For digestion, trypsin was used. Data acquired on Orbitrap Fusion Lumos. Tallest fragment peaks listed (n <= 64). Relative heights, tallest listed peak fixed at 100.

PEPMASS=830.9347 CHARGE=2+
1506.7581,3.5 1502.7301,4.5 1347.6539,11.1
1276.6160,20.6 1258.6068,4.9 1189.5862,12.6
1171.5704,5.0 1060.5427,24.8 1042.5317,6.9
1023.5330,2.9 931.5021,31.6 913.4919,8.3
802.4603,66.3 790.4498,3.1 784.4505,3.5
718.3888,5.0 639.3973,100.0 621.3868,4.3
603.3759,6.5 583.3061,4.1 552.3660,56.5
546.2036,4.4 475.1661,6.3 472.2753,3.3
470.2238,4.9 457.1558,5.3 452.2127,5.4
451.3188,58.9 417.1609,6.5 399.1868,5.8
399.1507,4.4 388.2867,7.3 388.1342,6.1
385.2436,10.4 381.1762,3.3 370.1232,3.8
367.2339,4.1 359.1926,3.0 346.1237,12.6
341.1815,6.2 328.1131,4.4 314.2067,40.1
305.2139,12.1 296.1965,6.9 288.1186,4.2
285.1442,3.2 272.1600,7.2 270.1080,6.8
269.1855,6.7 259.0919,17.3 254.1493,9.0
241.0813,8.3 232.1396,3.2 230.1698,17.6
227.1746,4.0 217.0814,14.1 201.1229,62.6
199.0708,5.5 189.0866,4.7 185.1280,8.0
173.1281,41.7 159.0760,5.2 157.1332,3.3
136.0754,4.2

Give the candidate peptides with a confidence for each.
  SLIASEEEYSTK(tmtpro): very high

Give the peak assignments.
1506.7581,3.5[none] 1502.7301,4.5[none] 1347.6539,11.1[y9]
1276.6160,20.6[y8] 1258.6068,4.9[y8-H2O] 1189.5862,12.6[y7]
1171.5704,5.0[y7-H2O] 1060.5427,24.8[y6] 1042.5317,6.9[y6-H2O]
1023.5330,2.9[none] 931.5021,31.6[y5] 913.4919,8.3[y5-H2O]
802.4603,66.3[y4] 790.4498,3.1[none] 784.4505,3.5[y4-H2O]
718.3888,5.0[none] 639.3973,100.0[y3] 621.3868,4.3[y3-H2O]
603.3759,6.5[none] 583.3061,4.1[b6-H2O] 552.3660,56.5[y2]
546.2036,4.4[none] 475.1661,6.3[internal SEEE] 472.2753,3.3[b5]
470.2238,4.9[none] 457.1558,5.3[none] 452.2127,5.4[none]
451.3188,58.9[y1] 417.1609,6.5[internal ASEE] 399.1868,5.8[none]
399.1507,4.4[none] 388.2867,7.3[none] 388.1342,6.1[internal EEE]
385.2436,10.4[b4] 381.1762,3.3[none] 370.1232,3.8[internal EEE-H2O]
367.2339,4.1[b4-H2O] 359.1926,3.0[none] 346.1237,12.6[internal SEE]
341.1815,6.2[none] 328.1131,4.4[internal SEE-H2O] 314.2067,40.1[b3]
305.2139,12.1[intact tag] 296.1965,6.9[b3-H2O] 288.1186,4.2[internal ASE]
285.1442,3.2[none] 272.1600,7.2[internal IAS] 270.1080,6.8[internal ASE-H2O]
269.1855,6.7[none] 259.0919,17.3[internal EE] 254.1493,9.0[internal IAS-H2O]
241.0813,8.3[internal EE-H2O] 232.1396,3.2[none] 230.1698,17.6[none]
227.1746,4.0[internal LI] 217.0814,14.1[internal SE] 201.1229,62.6[b2]
199.0708,5.5[internal SE-H2O] 189.0866,4.7[internal ST] 185.1280,8.0[internal IA]
173.1281,41.7[a2] 159.0760,5.2[internal AS] 157.1332,3.3[internal IA-CO]
136.0754,4.2[immonium Y]

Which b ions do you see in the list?
b2, b3, b4 and b5.